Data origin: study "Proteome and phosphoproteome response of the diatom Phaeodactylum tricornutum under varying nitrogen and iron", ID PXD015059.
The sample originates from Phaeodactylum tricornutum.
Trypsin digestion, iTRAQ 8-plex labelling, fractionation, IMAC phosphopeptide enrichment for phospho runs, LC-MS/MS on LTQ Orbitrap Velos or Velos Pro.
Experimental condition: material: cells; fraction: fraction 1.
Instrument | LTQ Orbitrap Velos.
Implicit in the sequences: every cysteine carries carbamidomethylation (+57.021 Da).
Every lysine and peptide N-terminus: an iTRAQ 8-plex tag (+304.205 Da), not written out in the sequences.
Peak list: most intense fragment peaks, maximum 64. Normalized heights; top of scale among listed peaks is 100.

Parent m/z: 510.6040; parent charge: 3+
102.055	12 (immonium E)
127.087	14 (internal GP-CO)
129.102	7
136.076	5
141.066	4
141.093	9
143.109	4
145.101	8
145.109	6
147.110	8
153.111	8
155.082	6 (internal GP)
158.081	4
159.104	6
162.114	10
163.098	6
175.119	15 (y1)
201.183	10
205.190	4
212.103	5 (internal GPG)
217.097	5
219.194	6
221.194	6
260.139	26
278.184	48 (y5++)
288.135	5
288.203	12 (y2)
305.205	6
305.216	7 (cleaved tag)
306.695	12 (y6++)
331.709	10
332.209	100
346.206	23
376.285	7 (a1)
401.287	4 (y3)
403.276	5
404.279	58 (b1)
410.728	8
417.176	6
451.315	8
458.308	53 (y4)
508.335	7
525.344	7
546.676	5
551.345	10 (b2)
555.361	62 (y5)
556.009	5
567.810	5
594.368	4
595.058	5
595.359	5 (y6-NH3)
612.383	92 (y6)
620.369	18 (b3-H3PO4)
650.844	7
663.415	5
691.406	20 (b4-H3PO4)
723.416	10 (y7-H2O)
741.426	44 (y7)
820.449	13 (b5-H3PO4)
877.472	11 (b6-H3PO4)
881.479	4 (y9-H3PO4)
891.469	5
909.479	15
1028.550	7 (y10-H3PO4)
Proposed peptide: VFS(ph)AEGPGLIR 0.99
Modified residues: phosphorylation on S3; Molecular formula: C59[13C]7H109N17[15N]O21P; Calculated mass: 1528.7957 Da; Backbone bonds with an ion: 9 of 10